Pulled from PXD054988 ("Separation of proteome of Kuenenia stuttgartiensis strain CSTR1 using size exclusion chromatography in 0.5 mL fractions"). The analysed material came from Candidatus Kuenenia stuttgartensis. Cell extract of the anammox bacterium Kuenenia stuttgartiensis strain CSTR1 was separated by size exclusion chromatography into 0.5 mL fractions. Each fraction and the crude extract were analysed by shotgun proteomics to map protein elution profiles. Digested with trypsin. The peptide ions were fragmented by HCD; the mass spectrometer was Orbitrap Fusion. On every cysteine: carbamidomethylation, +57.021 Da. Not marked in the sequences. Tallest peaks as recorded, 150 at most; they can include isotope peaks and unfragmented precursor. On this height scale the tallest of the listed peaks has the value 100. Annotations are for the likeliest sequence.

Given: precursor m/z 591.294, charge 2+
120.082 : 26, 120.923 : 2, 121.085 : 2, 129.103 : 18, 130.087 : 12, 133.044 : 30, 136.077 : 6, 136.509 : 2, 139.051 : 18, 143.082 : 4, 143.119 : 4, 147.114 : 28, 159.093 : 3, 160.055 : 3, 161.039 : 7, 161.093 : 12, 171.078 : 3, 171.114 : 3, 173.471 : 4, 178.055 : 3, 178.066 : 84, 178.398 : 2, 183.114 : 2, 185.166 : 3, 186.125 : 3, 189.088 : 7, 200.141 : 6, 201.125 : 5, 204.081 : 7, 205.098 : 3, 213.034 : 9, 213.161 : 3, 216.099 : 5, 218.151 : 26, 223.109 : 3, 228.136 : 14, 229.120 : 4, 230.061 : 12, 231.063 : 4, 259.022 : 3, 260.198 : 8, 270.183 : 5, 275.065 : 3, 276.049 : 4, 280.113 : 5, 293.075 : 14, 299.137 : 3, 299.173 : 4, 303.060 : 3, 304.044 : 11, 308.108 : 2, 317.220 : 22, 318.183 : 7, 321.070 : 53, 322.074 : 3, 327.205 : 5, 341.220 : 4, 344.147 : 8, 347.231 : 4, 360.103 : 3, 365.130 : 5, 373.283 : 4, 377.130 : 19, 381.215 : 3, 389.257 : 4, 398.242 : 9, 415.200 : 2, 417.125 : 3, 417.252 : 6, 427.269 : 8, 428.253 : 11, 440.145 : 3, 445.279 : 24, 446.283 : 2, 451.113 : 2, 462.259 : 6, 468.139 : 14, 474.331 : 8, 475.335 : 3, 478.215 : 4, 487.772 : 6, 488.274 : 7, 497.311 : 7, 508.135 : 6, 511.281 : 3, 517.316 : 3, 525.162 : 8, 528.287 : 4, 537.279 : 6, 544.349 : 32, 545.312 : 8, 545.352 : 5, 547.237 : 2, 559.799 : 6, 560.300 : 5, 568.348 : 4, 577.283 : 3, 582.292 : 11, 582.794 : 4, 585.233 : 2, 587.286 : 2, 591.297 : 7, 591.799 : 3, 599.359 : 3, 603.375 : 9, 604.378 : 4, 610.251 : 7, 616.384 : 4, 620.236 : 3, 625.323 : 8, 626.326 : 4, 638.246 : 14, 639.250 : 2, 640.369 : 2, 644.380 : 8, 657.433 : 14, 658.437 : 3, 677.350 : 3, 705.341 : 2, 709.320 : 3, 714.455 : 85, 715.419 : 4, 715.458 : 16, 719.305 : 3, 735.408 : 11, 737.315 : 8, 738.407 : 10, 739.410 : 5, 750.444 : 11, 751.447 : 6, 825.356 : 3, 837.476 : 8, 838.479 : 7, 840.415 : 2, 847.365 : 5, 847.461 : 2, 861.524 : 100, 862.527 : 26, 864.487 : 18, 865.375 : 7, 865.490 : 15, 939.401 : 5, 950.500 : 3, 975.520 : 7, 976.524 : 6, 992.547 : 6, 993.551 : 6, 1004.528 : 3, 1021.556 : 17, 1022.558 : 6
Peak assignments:
147.114: y1
218.151: y2
317.220: y3
445.279: y4
544.349: y5
657.433: y6
714.455: y7
861.524: y8
1021.556: y9
511.281: y9++
321.070: b2
468.139: b3
525.162: b4
638.246: b5
737.315: b6
865.375: b7
129.103: y1-H2O
130.087: y1-NH3
200.141: y2-H2O
201.125: y2-NH3
427.269: y4-H2O
428.253: y4-NH3
1004.528: y9-NH3
303.060: b2-H2O
620.236: b5-H2O
719.305: b6-H2O
847.365: b7-H2O
133.044: a1
293.075: a2
440.145: a3
610.251: a5
709.320: a6
582.292: prec-H2O++
591.297: prec++
143.119: internal GL-CO
171.114: internal GL
185.166: internal LV-CO
205.098: internal FG
213.161: internal LV
228.136: internal VQ
270.183: internal GLV
280.113: internal CF-CO
299.173: internal QVA
308.108: internal CF
318.183: internal FGL
327.205: internal VQV
341.220: internal LVQ
365.130: internal CFG
398.242: internal GLVQ
417.252: internal FGLV
478.215: internal CFGL
120.082: immonium F
121.085: immonium F M+1
322.074: b2 M+1
446.283: y4 M+1
545.352: y5 M+1
582.794: prec-H2O++ M+1
591.799: prec++ M+1
639.250: b5 M+1
658.437: y6 M+1
715.458: y7 M+1
862.527: y8 M+1
1022.558: y9 M+1
Best candidate: CCFGLVQVAK (0.99)
Chemical formula: C51H84N14O14S2
Intensity explained: 58%
Cleavages seen: 9 of 9
Source protein: 4Fe-4S ferredoxin (KsCSTR_40350, Q1Q7P0)
Species: Kuenenia stuttgartiensis
Neutral mass: 1180.573 Da
Cleavage: one end was not made by the enzyme